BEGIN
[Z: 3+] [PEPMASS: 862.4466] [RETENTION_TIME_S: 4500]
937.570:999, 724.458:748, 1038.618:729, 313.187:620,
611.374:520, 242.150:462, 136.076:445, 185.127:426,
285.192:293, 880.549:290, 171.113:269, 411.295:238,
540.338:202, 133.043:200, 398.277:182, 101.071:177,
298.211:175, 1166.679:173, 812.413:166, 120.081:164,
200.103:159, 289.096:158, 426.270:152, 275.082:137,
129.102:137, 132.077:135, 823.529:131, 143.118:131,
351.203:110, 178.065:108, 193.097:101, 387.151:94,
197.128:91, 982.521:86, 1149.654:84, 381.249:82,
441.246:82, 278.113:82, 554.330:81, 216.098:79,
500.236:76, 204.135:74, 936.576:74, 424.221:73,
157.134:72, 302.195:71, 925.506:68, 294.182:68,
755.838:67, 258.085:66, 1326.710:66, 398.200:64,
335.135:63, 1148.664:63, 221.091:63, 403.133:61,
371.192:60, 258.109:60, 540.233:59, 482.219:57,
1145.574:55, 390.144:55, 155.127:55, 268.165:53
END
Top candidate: IGAAIQEELGYNC(+57.02)QTGGVIAEILR(+10.01) [confident]
Mods: carbamidomethylation on C13 and a heavy SILAC label on R24 | Matched intensity: 84% | Bonds covered: 21 of 23 | Precursor neutral mass: 2584.318 Da
Identified fragments:
mz,ion
185.127,y1
298.211,y2
411.295,y3
540.338,y4
611.374,y5
724.458,y6
823.529,y7
880.549,y8
937.570,y9
1038.618,y10
1166.679,y11
1326.710,y12
171.113,b2
242.150,b3
313.187,b4
426.270,b5
554.330,b6
812.413,b8
925.506,b9
982.521,b10
1145.574,b11
1148.664,y11-H2O
1149.654,y11-NH3
143.118,a2
285.192,a4
398.277,a5
193.097,internal GY-CO
200.103,internal GAA
216.098,internal TGG
221.091,internal GY
258.109,internal QE
275.082,internal NC(+57.02)
278.113,internal YN
289.096,internal C(+57.02)Q
335.135,internal GYN
371.192,internal IQE
387.151,internal QEE
390.144,internal C(+57.02)QT
500.236,internal IQEE
101.071,immonium Q
133.043,immonium C(cam)
136.076,immonium Y

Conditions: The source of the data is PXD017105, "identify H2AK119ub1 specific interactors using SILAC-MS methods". Material from Homo sapiens was analysed. Sample details: strain: HEK293T; material: nuclear extract pull-down; extract: mononucleosome pull-down, in-gel digest; bait: H2AK119ub1 mononucleosome and unmodified H2A mononucleosome mixed. The protease used was trypsin. Peptides were fragmented with HCD and the spectra were recorded on Q Exactive.